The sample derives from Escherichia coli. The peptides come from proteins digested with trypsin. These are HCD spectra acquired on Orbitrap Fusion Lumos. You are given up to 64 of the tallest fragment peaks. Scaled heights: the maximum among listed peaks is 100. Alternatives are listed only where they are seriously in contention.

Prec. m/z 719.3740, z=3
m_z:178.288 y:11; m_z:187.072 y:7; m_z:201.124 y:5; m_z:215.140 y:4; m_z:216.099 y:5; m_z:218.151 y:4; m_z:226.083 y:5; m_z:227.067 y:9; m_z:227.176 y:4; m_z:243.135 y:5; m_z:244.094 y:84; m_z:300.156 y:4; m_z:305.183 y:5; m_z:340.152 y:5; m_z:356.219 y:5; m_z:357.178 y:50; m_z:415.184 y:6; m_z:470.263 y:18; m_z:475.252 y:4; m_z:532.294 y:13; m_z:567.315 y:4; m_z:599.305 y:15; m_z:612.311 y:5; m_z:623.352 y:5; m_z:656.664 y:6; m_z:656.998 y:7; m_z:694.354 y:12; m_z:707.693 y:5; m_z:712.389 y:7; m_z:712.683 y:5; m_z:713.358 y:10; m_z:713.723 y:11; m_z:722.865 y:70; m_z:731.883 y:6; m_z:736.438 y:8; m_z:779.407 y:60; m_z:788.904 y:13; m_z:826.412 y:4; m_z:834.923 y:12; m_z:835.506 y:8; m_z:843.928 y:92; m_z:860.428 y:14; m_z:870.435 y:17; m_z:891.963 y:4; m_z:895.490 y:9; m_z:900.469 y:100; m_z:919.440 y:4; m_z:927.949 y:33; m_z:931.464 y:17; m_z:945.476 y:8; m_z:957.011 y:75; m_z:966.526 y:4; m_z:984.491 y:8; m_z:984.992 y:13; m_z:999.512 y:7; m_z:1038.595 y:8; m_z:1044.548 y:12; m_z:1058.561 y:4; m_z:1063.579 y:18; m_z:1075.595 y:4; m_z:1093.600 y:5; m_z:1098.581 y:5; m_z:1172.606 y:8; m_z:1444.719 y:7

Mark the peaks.
218.15,y2
475.25,y4
612.31,y5
713.36,y6
860.43,y7
931.46,y8
1044.55,y9
1172.61,y10
694.35,y12^2
1444.72,y13
722.87,y13^2
779.41,y14^2
843.93,y15^2
900.47,y16^2
957.01,y17^2
244.09,b2
357.18,b3
470.26,b4
599.31,b5
712.39,b6
201.12,y2-NH3
834.92,y15-H2O^2
891.96,y16-NH3^2
226.08,b2-H2O
227.07,b2-NH3
340.15,b3-NH3
216.10,a2
215.14,internal LE-CO
227.18,internal LL
243.14,internal LE
300.16,internal EIG
356.22,internal LLE

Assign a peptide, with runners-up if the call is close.
DQLLEIGSQQLAFTHQEAK
How sure: 0.99